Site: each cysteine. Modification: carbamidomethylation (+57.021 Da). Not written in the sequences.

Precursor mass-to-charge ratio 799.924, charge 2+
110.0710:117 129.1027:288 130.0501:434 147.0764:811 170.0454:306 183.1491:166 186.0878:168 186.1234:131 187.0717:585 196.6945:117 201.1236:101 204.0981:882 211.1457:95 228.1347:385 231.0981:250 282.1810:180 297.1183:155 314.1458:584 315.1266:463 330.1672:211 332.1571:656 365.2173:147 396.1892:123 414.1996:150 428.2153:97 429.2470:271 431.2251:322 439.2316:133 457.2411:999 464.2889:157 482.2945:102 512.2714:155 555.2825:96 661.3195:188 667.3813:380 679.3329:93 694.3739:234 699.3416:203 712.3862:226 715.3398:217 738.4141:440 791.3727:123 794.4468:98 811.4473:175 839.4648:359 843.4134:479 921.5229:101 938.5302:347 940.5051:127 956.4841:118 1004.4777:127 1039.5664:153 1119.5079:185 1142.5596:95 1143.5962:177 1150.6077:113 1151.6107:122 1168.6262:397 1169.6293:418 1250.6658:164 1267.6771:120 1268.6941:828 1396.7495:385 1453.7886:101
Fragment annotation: {"y1": 147.0764, "y2": 204.0981, "y3": 332.1571, "y4": 431.2251, "y6": 661.3195, "b2": 186.1234, "b5": 457.2411, "b7": 667.3813, "b8": 738.4141, "b9": 839.4648, "b10": 938.5302, "b12": 1168.6262, "b13": 1267.6771, "y1-NH3": 130.0501, "y2-H2O": 186.0878, "y2-NH3": 187.0717, "y3-H2O": 314.1458, "y3-NH3": 315.1266, "y4-NH3": 414.1996, "y8-H2O": 843.4134, "b5-H2O": 439.2316, "b12-H2O": 1150.6077, "b13-NH3": 1250.6658, "a5": 429.2470, "int(PI-CO)": 183.1491, "int(TV)": 201.1236, "int(PI)": 211.1457, "int(VQ)": 228.1347, "int(TE)": 231.0981, "int(PIA)": 282.1810, "int(VTE)": 330.1672, "int(PIATV)": 482.2945, "b12-H2O iso1": 1151.6107, "b12 iso1": 1169.6293}
First choice: GKGDVPIATVTEVQGQ
Posterior probability: 99%
Modifications: none
Elemental formula: C68H115N19O25
Intensity explained: 68%
Backbone bonds with an ion: 10 of 15
From protein: BTB domain-containing protein (SMACR_07310, A0A8S8ZHR1)
Protein positions: 1794-1809
Taxon: Sordaria macrospora
Neutral mass: 1597.833 Da
Termini: one end was not made by the enzyme
Stretches of unproven order: G1-K2, G3-V5, P6-I7, T11-E12

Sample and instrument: Species of origin: Sordaria macrospora. Cleaved with trypsin.